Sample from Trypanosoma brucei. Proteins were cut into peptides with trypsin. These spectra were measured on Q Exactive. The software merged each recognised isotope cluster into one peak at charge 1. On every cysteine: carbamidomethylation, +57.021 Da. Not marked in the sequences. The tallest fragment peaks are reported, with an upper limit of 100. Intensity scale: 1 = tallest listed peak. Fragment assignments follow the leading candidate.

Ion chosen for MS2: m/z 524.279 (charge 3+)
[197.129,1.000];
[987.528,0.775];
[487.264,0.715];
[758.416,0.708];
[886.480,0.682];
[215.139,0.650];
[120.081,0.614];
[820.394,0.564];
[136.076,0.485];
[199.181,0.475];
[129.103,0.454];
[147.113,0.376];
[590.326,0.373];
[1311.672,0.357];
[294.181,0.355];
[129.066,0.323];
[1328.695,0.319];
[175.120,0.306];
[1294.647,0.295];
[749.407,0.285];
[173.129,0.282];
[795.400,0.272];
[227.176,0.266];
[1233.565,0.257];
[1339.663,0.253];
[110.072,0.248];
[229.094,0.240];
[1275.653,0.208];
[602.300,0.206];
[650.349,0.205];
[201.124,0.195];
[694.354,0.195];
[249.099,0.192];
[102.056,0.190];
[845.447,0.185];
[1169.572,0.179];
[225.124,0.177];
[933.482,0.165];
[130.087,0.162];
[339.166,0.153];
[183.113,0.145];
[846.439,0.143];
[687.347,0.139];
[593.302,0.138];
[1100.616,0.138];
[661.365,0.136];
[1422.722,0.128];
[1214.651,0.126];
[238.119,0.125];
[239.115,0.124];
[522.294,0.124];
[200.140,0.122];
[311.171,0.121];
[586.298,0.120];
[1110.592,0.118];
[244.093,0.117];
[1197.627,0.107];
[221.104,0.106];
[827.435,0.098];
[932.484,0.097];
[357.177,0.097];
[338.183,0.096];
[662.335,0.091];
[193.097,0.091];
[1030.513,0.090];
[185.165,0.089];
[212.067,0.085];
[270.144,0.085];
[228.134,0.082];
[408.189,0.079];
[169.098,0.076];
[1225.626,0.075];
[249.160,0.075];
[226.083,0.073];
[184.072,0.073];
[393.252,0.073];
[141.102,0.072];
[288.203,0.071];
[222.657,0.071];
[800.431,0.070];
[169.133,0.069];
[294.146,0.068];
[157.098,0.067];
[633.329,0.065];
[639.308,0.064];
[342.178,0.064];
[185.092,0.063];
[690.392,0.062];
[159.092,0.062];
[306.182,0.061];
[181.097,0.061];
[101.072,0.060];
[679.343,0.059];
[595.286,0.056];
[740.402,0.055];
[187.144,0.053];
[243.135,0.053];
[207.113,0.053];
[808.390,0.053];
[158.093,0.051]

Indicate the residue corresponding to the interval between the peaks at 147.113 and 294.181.
Peak-to-peak difference 147.068; matches phenylalanine (F), residue mass 147.068.

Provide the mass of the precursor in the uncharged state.
1569.815 Da, found by subtracting 1.00728 from the m/z and multiplying the difference by 3.

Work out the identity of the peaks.
147.113 (y1+); 294.181 (y2+); 393.252 (y3+); 197.129 (y3++); 522.294 (y4+); 650.349 (y5+); 886.480 (y7+); 987.528 (y8+); 1100.616 (y9+); 1214.651 (y10+); 1328.695 (y11+); 243.135 (b2+); 357.177 (b3+); 129.103 (y1-H2O+); 130.087 (y1-NH3+); 633.329 (y5-NH3+); 1197.627 (y10-NH3+); 1311.672 (y11-NH3+); 225.124 (b2-H2O+); 339.166 (b3-H2O+); 102.056 (a1+); 215.139 (a2+); 338.183 (internal THV); 342.178 (internal INN); 101.072 (Imm-Q); 110.072 (Imm-H); 120.081 (Imm-F)

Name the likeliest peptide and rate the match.
EINNITHVQEVFK
Posterior probability: 0.99
Alternatives: -

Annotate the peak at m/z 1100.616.
m/z 1100.616 is due to y9+, that is, the last 9 residues (ITHVQEVFK), charge 1+.

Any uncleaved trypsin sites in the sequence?
Missed sites: 0.

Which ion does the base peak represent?
The peak at m/z 197.129 belongs to y3++, i.e. the last 3 residues (VFK), charge 2+.

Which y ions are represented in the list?
y1, y2, y3, y4, y5, y7, y8, y9, y10 and y11.